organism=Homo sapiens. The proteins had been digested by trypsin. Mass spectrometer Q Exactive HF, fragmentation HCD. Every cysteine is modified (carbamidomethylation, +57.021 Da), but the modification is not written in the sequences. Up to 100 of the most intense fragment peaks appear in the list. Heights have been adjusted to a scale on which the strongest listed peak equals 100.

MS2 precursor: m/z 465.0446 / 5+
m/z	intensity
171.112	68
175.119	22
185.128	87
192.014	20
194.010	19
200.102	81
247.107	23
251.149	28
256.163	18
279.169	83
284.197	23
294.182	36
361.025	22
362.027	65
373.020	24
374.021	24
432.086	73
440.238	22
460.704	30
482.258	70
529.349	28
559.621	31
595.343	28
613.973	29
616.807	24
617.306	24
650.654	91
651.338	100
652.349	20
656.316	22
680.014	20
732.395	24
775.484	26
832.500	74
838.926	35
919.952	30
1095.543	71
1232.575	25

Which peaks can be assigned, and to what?
mz,ion
294.182,y2
482.258,y4
595.343,y5
732.395,y6
440.238,y7 2+
1095.543,y9
616.807,y10 2+
919.952,y15 2+
656.316,y16 3+
680.014,y17 3+
171.112,b2
284.197,b3
613.973,b16 3+
256.163,ALA internal
617.306,y10 2+ M+1

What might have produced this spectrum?
* VALAQYSDKLHSEFHLSTFK: 99%

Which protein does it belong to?
Collagen alpha-6(VI) chain (COL6A6, A6NMZ7), residues 66 to 85.

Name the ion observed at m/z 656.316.
m/z 656.316 corresponds to y16 3+, i.e. the last 16 residues (QYSDKLHSEFHLSTFK), charge 3+.